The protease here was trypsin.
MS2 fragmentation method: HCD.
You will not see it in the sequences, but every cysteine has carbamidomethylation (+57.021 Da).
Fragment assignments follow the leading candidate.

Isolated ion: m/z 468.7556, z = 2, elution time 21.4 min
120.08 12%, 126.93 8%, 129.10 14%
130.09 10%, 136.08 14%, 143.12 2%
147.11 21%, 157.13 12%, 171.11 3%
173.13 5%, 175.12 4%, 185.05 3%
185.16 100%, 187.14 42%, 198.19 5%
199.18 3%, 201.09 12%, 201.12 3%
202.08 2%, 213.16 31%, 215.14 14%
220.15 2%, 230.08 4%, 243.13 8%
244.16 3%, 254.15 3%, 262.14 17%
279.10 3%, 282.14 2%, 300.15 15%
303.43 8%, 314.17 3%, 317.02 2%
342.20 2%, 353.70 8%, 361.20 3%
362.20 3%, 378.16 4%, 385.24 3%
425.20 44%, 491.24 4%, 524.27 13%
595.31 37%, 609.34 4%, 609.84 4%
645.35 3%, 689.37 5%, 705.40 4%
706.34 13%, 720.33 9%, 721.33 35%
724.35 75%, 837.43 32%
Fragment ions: y1 +K 147.11, y2 +D 262.14, y3 +Y 425.20, y4 +V 524.27, y5 +A 595.31, y6 +E 724.35, y7 +L 837.43, b2 +VL 213.16, b3 +E 342.20, y1-H2O 129.10, y1-NH3 130.09, y6-H2O 706.34, a2 185.16, internal AV-CO 143.12, internal AV 171.11, internal EA 201.09, internal LE-CO 215.14, internal LE 243.13, internal YD 279.10, internal EAV 300.15, internal LEA 314.17, internal VYD 378.16, Imm-Y 136.08
Hits:
1. VLEAVYDK | confident
Modified residues: none | Precursor mass error: +0.3 ppm | Matched intensity: 70% | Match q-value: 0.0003 | Measured neutral mass: 935.497 Da